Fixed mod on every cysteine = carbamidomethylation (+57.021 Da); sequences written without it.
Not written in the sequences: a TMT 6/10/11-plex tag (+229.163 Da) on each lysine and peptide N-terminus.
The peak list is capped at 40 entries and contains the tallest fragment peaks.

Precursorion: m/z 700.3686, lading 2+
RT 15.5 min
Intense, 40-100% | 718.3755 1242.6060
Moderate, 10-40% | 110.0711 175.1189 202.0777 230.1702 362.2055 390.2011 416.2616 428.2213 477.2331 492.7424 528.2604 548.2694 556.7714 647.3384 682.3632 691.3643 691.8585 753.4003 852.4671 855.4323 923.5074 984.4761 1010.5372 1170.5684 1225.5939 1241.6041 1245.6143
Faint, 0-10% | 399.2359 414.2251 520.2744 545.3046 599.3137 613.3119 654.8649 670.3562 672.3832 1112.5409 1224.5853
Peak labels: 175.1189 (y1 +R) | 416.2616 (y4 +AGL) | 545.3046 (y5 +E) | 682.3632 (y6 +H) | 753.4003 (y7 +A) | 852.4671 (y8 +V) | 923.5074 (y9 +A) | 1010.5372 (y10 +S) | 390.2011 (b1 +C) | 477.2331 (b2 +S) | 548.2694 (b3 +A) | 647.3384 (b4 +V) | 718.3755 (b5 +A) | 855.4323 (b6 +H) | 428.2213 (b6 2+) | 984.4761 (b7 +E) | 492.7424 (b7 2+) | 528.2604 (b8 2+ +A) | 1112.5409 (b9 +G) | 556.7714 (b9 2+) | 613.3119 (b10 2+ +L) | 399.2359 (y4-NH3) | 362.2055 (a1) | 520.2744 (a3) | 691.3643 (parent-H2O 2+) | 691.8585 (parent-NH3 2+) | 110.0711 (Imm-H) | 230.1702 (whole tag)
Putative peptide: CSAVAHEAGLR
How sure: firm
Not ruled out: nothing close
Modifications: only the fixed ones; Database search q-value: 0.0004; Observed mass: 1398.723 Da

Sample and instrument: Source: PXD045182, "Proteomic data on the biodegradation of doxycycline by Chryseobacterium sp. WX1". Sample from Chryseobacterium sp. P567. Enzyme: trypsin. MS/MS on Orbitrap Exploris 480, fragmentation by HCD.